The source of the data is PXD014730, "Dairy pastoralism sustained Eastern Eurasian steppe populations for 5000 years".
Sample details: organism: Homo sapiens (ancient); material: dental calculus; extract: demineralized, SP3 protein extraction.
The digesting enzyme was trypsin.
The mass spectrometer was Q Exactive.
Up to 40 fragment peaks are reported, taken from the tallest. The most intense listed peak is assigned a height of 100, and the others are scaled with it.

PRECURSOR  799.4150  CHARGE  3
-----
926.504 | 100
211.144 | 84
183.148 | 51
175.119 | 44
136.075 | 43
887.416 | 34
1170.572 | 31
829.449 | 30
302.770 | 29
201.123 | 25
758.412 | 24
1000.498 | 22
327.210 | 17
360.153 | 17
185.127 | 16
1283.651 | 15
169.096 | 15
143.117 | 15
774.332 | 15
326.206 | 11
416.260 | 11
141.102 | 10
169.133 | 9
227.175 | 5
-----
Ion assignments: y1 (175.119) | y4 (416.260) | y8 (758.412) | y9 (829.449) | y10 (926.504) | y12 (1170.572) | y13 (1283.651) | b2 (185.127) | b7 (774.332) | b8 (887.416) | b9 (1000.498) | int PA-28 (141.102) | int PA (169.096) | int LL (227.175)
Top candidate: ALM(ox)TDPELLLLDEPAGGLDLAGR 0.99
Modifications: oxidation on M3; Molecular formula: C104H174N26O36S; Monoisotopic mass: 2395.2305 Da; Precursor mass error: -3.0 ppm; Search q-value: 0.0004; Residues whose order the peaks leave open: A1-L2, M3-E7, D12-E13, G16-D19, L20-G22